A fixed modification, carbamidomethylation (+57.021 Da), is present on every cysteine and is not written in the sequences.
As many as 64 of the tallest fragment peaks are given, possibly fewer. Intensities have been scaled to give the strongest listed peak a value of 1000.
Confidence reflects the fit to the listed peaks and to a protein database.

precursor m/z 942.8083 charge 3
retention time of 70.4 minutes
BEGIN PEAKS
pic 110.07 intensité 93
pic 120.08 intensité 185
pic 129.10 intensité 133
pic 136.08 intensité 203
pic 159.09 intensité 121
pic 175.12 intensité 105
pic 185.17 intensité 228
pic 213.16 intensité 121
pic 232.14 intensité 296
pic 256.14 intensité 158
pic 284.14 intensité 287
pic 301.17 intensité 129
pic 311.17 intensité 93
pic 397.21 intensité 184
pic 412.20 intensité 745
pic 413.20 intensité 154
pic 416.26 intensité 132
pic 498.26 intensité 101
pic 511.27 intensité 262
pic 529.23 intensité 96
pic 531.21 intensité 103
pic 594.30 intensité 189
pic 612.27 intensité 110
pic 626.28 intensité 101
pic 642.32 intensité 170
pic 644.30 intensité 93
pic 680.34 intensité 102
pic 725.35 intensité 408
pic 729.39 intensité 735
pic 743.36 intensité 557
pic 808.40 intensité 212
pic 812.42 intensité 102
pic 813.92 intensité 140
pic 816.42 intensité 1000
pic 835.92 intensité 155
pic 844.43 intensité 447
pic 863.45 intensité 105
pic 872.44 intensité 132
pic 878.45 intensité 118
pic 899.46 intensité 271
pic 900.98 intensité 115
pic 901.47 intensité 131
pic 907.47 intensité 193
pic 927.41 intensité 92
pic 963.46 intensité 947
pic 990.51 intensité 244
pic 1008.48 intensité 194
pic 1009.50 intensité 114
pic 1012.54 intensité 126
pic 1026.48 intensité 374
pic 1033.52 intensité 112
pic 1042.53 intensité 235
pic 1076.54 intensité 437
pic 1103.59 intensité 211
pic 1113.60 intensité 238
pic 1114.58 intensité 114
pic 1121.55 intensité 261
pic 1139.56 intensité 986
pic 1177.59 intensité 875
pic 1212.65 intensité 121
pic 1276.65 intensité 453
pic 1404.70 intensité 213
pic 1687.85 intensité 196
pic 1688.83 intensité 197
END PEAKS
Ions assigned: [(175.12, "y1"), (232.14, "y2"), (416.26, "y4"), (729.39, "y7"), (816.42, "y8"), (963.46, "y9"), (1076.54, "y10"), (1177.59, "y11"), (1276.65, "y12"), (1404.70, "y13"), (1687.85, "y15"), (844.43, "y15^2"), (900.98, "y16^2"), (1042.53, "y19^2"), (213.16, "b2"), (743.36, "b8"), (1026.48, "b11"), (1139.56, "b12"), (899.46, "y9-CH4SO"), (1012.54, "y10-CH4SO"), (812.42, "y15-CH4SO^2"), (1033.52, "y19-H2O^2"), (725.35, "b8-H2O"), (1121.55, "b12-H2O"), (185.17, "a2"), (256.14, "internal-PW-CO"), (284.14, "internal-PW"), (397.21, "internal-PGEI"), (412.20, "internal-PWQ"), (498.26, "internal-PSEAL"), (511.27, "internal-PWQV"), (680.34, "internal-PGEIPW"), (159.09, "W immonium")]
Candidate: IVGGDEATPGEIPWQVTLM(ox)SPSEALGR (99%)
Molecular formula: C123H196N32O42S | Monoisotopic mass: 2825.3906 Da | Cleavages seen: 14 of 26 | Precursor neutral mass: 2825.403 Da

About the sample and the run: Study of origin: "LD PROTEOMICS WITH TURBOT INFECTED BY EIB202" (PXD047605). Organism of origin: Scophthalmus maximus. Recorded for this sample: material: liver lipid droplets; time: 48 hours post-injection; treatment: PBS injection (control). Enzymatic digestion was performed using trypsin. The fragmentation method was HCD, and the measurements were made on Q Exactive HF.